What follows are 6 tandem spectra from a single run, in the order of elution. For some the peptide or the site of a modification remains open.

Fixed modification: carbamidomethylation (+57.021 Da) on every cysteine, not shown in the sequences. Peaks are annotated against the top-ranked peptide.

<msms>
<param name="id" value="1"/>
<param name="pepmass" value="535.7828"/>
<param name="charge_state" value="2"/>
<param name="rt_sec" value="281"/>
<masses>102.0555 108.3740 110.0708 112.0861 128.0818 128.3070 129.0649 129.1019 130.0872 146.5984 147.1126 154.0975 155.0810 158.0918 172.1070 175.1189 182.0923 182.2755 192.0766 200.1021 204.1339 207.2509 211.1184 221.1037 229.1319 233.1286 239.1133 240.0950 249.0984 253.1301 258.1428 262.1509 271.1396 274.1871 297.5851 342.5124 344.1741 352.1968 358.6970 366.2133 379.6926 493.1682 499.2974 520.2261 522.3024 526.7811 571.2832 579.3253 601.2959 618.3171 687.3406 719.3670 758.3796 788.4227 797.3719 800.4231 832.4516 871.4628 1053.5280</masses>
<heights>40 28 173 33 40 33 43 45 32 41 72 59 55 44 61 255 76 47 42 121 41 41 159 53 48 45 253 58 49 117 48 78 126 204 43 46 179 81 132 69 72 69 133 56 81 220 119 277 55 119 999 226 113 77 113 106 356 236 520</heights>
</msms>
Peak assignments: no ion series assigned
ID: no confident match

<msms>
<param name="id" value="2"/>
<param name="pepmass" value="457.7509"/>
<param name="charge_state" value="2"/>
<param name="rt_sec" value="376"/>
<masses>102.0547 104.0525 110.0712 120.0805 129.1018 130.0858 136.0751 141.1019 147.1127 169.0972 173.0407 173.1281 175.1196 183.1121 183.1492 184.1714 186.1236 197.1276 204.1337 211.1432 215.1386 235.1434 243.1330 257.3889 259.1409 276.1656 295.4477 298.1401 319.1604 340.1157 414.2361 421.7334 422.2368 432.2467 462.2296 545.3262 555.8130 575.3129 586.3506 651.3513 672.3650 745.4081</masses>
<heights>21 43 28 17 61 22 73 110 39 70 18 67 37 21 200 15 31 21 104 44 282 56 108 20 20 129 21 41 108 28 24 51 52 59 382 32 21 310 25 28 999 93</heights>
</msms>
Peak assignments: {"y1+ +R": 175.1196, "y2+ +T": 276.1656, "y4+ +GE": 462.2296, "y5+ +L": 575.3129, "y6+ +P": 672.3650, "b2+ +LE": 243.1330, "y2-NH3+": 259.1409, "a2+": 215.1386, "int PL-CO": 183.1492, "int PL": 211.1432, "imm(E)": 102.0547}
ID: LEPLGETR, 0.80

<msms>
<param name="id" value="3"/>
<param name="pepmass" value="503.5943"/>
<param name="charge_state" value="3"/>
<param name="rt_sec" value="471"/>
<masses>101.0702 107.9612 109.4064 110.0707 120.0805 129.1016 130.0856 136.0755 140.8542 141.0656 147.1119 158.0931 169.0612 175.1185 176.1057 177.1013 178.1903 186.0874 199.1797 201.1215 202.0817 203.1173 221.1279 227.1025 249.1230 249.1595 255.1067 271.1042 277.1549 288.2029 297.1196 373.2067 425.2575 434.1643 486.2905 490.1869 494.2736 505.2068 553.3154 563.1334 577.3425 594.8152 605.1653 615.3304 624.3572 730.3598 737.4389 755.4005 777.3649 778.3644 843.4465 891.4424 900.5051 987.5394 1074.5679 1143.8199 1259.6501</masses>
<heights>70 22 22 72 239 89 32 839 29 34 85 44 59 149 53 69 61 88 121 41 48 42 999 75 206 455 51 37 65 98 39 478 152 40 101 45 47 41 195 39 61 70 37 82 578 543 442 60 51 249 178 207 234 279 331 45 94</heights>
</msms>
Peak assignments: no ion series assigned
ID: no confident match

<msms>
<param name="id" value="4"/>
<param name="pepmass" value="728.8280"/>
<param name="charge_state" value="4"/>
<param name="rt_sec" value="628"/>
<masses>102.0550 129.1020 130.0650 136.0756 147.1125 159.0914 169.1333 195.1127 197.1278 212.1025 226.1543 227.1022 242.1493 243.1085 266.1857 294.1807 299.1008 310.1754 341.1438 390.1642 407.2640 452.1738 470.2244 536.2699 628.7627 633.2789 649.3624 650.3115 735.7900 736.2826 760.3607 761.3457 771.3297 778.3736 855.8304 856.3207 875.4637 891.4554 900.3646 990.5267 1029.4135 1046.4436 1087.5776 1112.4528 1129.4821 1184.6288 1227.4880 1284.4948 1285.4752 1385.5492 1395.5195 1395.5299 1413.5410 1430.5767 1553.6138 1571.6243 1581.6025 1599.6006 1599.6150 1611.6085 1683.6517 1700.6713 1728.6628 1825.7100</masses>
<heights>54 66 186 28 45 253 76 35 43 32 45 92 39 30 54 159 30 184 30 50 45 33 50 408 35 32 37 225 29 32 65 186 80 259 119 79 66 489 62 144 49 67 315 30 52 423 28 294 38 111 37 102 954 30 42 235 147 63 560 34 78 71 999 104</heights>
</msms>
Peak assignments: no ion series assigned
ID: none found

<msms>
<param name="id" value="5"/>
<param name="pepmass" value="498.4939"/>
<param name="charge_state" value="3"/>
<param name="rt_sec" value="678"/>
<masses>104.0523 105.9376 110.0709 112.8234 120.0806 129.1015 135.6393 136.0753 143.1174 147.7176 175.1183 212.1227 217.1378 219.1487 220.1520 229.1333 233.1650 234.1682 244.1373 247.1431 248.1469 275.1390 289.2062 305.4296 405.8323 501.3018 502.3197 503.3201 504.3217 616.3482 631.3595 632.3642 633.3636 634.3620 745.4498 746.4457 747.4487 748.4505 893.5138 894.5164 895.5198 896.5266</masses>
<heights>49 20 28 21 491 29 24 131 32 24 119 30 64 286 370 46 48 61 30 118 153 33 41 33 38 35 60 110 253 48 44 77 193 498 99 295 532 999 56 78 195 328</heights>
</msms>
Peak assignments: no ion series assigned
ID: unidentified

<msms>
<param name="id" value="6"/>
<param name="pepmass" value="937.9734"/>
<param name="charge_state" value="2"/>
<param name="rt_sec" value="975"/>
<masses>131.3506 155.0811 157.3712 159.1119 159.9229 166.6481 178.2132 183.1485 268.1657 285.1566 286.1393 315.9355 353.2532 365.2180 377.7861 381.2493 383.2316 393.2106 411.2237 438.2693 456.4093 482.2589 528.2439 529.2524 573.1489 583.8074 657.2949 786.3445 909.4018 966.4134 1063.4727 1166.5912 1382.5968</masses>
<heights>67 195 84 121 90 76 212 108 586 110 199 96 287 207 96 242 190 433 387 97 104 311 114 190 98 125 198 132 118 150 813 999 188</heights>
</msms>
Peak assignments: {"y7+": 909.4018, "y8+ +G": 966.4134, "y9+ +P": 1063.4727, "b3+ +LPG": 268.1657, "b4+ +L": 381.2493, "a2+": 183.1485, "a4+": 353.2532, "int LGN": 285.1566, "int PGLLG": 438.2693, "int PGPFE": 528.2439}
ID: LPGLLGNFPGPFEEEMK, 0.85

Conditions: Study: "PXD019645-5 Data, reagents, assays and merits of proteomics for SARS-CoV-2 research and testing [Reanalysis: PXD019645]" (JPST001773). Deep-scale proteomes of cell line models used in SARS-CoV-2 research (Calu-3, Caco-2, ACE2-transfected A549, Vero E6) and proteome changes upon viral infection of Vero E6 cells, reanalysed here. Digestion: trypsin. MS instrument: Orbitrap Fusion Lumos.